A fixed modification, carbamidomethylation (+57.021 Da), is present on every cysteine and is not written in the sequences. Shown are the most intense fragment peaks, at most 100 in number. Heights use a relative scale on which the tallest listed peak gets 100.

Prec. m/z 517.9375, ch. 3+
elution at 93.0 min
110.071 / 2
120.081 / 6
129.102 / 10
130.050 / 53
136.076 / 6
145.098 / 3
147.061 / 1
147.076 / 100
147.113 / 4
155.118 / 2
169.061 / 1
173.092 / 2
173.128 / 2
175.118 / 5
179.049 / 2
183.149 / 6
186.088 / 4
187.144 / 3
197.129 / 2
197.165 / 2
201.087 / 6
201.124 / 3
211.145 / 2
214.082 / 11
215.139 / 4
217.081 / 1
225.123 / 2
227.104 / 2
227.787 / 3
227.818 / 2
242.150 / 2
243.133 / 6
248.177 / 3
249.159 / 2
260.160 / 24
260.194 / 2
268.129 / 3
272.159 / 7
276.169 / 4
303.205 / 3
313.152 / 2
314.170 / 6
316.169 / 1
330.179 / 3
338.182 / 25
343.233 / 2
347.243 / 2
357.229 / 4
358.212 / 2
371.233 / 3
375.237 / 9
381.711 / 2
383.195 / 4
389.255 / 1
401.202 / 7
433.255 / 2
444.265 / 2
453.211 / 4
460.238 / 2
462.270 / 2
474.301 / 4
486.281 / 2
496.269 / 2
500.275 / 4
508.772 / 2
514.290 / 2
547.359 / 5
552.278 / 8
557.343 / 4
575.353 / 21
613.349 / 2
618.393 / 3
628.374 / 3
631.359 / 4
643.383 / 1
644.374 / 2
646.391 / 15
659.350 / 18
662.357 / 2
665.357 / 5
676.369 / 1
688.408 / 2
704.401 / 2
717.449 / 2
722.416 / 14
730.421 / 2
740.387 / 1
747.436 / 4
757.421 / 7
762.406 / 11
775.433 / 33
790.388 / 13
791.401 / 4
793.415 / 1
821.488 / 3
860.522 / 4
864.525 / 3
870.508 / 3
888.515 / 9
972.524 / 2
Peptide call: YIRPEMPIVDYR
Conf.: very high, 99%
Could also be: -
Modified residues: none
Molecular formula: C71H110N18O19S
Explained intensity: 18%
Bonds covered: 8 of 11
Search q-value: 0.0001
Protein match: Apoptosis-enhancing nuclease (Aen, Q9CZI9)
Protein's organism: Mus musculus
Neutral mass: 1550.791 Da
Fragment assignments:
ion	m/z
Imm-Y	136.076
y1	175.118
y3++	227.104
a2	249.159
y4-NH3++	268.129
b5++	330.179
y2	338.182
y6++	381.711
b3	433.255
y3	453.211
y4	552.278
a5	631.359
b5	659.350
y5	665.357
y6	762.406
b6	790.388
Probable second peptide in the scan: KFVSLAELQ (2+), giving y1 147.076, y2 260.160, b2 276.169, b3 375.237, y4 460.238, b4 462.270, b5 575.353, b6 646.391, b7 775.433, b8 888.515

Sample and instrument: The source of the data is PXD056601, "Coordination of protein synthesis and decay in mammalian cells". Taxonomy: Mus musculus. The sample was digested using trypsin. Tandem mass spectra were obtained on Orbitrap Exploris 480 by means of HCD fragmentation.